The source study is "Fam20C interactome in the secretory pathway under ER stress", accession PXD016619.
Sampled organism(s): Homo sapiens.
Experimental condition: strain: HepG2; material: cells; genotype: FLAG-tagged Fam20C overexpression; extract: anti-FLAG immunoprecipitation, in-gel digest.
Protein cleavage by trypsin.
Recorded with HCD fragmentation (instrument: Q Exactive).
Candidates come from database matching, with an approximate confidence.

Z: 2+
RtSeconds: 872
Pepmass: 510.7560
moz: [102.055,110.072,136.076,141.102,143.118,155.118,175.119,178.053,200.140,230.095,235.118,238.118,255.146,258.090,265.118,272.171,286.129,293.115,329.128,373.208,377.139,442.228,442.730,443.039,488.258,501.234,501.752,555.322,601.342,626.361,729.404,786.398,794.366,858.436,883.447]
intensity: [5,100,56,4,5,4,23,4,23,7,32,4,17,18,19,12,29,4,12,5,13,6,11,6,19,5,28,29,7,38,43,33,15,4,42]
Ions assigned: 175.119 (y1); 272.171 (y2); 555.322 (y5); 626.361 (y6); 786.398 (y7); 883.447 (y8); 442.228 (y8^2); 235.118 (b2); 255.146 (y2-NH3); 377.139 (b3-H2O); 501.752 (p-H2O^2); 230.095 (internal PC(+57.02)-CO); 258.090 (internal PC(+57.02)); 329.128 (internal PC(+57.02)A); 110.072 (immonium H)
Best match: HPC(+57.02)APSVPR
Match confidence: 0.99
Modifications: carbamidomethylation on C3 | Chemical formula: C43H69N15O12S | Bond coverage: 6 of 8 | Taxon: Homo sapiens | Measured neutral mass: 1019.497 Da